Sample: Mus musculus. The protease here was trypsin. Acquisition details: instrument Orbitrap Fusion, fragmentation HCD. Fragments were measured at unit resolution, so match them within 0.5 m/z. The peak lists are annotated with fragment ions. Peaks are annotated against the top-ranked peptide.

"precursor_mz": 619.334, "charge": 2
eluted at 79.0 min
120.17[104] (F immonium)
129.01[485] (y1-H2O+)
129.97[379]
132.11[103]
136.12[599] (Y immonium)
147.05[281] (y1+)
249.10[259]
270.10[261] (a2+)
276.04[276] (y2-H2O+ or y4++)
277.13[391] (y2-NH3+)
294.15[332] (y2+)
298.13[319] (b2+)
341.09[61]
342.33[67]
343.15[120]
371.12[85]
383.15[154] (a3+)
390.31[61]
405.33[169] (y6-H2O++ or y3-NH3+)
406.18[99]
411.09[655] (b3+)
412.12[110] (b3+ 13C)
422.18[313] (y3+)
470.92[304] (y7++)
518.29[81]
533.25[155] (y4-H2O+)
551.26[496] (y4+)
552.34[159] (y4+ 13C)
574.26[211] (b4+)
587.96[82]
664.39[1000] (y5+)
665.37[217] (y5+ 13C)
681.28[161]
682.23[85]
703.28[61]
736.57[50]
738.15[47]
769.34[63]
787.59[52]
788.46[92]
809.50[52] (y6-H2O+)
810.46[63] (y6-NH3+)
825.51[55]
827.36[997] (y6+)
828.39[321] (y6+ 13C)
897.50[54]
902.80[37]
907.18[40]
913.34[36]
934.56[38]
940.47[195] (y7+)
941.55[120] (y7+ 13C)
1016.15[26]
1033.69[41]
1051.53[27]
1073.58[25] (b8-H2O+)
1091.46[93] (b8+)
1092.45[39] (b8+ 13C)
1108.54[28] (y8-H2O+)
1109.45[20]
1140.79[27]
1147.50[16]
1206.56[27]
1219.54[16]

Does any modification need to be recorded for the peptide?
Yes. The peptide carries the following: cyclisation to pyroglutamate on the N-terminus.

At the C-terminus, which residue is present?
Lysine, i.e. K.

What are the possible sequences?
(pyro)-QWLYLEKFK - 99%